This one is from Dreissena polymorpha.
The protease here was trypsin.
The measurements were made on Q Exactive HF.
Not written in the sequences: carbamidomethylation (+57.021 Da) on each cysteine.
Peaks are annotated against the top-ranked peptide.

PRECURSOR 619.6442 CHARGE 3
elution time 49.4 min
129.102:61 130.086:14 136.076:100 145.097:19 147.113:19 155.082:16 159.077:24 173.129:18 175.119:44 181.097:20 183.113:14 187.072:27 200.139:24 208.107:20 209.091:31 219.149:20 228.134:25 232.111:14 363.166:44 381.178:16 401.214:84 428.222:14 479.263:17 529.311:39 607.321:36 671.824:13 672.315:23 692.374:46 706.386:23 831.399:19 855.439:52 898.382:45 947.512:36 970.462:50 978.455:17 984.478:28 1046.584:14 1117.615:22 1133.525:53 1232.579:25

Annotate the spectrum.
y1 +R: 175.119
y3 +PE: 401.214
y4 +K: 529.311
y5 +Y: 692.374
y6 +Y: 855.439
y6++: 428.222
y7 +D: 970.462
y8 +Y: 1133.525
y9 +V: 1232.579
y10-H2O++: 671.824
y10-NH3++: 672.315
b2-H2O: 208.107
b2-NH3: 209.091
b4-NH3: 381.178
b5-H2O: 479.263
b6-H2O: 607.321
b7-H2O: 706.386
b9-H2O: 984.478
internal-VQ-CO: 200.139
internal-VQ: 228.134
imm(Y): 136.076

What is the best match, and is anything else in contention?
QPATVQVYDYYKPER, secure

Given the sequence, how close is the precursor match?
The computed m/z is 619.6441; the error is therefore +0.2 ppm.

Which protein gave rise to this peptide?
NTR domain-containing protein (DPMN_187031, A0A9D4DN93), residues 1323 to 1337 (shared; other genes: 1).